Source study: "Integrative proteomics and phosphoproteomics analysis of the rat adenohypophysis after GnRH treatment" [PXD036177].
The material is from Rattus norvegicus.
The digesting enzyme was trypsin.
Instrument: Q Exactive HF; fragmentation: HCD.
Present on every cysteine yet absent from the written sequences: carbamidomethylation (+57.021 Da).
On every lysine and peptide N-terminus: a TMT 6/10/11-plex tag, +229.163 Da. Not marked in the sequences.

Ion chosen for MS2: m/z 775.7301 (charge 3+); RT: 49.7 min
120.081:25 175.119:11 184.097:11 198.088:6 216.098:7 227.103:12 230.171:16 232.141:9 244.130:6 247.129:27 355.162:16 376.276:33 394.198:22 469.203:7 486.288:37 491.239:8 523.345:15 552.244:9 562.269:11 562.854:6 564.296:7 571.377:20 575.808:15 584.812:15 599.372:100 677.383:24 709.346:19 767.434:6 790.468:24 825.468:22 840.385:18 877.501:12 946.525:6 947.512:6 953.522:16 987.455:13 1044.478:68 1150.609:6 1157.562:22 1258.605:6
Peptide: AANIPEQNTIGFMFACVGR
Match confidence: near certain, 99%
Elemental formula: C99[13C]4H162N27[15N]O29S2; From protein: F-box protein 22 (Fbxo22, Q32Q88); Position in protein: 307-325; Species: Rattus norvegicus; Observed mass: 2324.168 Da; Order taken from the database: A1-N3, P5-E6, F14-A15, C16-V17
Marked peaks: y1+ = 175.119 | y2+ = 232.141 | y4+ = 491.239 | y6+ = 709.346 | y7+ = 840.385 | y8+ = 987.455 | y9+ = 1044.478 | y10+ = 1157.562 | y11+ = 1258.605 | b3+ = 486.288 | b4+ = 599.372 | b6+ = 825.468 | b7+ = 953.522 | b9-H2O+ = 1150.609 | a4+ = 571.377 | int(NT-H2O) = 198.088 | int(NT) = 216.098 | int(PE) = 227.103 | int(PEQ) = 355.162 | int(PEQN) = 469.203 | imm. F = 120.081 | cleaved tag = 230.171